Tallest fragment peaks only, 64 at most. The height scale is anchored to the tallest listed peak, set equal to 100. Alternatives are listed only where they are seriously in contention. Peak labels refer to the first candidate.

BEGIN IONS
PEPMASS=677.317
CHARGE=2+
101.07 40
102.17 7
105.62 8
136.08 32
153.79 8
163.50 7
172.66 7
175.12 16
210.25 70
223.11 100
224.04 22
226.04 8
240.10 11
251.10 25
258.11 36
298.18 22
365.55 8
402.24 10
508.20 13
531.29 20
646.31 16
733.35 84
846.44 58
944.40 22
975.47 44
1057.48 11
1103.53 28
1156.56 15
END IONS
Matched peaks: {"y1": 175.12, "y3": 402.24, "y4": 531.29, "y5": 646.31, "y6": 733.35, "y7": 846.44, "y8": 975.47, "y9": 1103.53, "b2": 251.10, "b4": 508.20, "a2": 223.11, "QE-H2O internal": 240.10, "QE internal": 258.11, "Imm-Q": 101.07, "Imm-Y": 136.08}
Peptide candidates:
  SYQEISDELNR (confidence 0.99)
Chemical formula: C56H88N16O23 | Intensity explained: 71% | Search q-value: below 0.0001 | From protein: RNA polymerase sigma-H factor (sigH, P17869) | Organism: Bacillus subtilis | Observed mass: 1352.619 Da | Order not shown by the fragments: S1-Y2, L9-N10

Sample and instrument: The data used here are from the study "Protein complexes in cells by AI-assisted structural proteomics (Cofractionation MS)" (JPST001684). The sample material stems from Bacillus subtilis subsp. subtilis str. 168. Recorded for this sample: strain: 168. Enzyme used for proteolysis: trypsin. The instrument was Q Exactive.